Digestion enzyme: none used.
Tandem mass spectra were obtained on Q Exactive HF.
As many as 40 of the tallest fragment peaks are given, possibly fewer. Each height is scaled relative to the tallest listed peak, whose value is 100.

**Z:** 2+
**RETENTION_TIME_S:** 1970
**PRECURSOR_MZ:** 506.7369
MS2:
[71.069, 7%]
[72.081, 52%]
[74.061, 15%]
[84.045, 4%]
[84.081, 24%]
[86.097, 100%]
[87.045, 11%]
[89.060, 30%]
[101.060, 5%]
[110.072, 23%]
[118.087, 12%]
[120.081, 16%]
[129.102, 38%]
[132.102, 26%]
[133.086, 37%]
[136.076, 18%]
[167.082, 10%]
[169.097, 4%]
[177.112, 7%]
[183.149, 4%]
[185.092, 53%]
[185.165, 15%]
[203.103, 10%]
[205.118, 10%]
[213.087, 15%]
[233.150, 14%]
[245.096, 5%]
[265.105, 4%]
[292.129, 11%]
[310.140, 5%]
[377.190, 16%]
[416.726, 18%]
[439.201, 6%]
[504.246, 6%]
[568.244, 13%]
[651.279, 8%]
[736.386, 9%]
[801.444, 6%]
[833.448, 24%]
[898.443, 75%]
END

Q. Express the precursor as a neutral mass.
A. First m/z − 1.00728, then × 2: 1011.459 Da.

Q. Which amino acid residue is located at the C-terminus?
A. The residue is leucine or isoleucine (L/I).

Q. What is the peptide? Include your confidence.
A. {"DPPPPM(ox)ETI": 0.99}

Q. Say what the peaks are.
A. T immonium (74.06), E-H2O immonium (84.05), L/I immonium (86.10), y1+ (132.10), a2+ (185.09), b2+ (213.09), y2+ (233.15), b3-H2O+ (292.13), b3+ (310.14), int. PPPM(ox) (439.20), b5+ (504.25), int. PPPM(ox)E (568.24), b6+ (651.28), y7-CH4SO+ (736.39)

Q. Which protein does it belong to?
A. Importin subunit alpha-3 (KPNA4, O00629), residues 232 to 240.

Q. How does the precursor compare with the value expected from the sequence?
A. The error is +0.9 ppm, given a calculated m/z of 506.7364.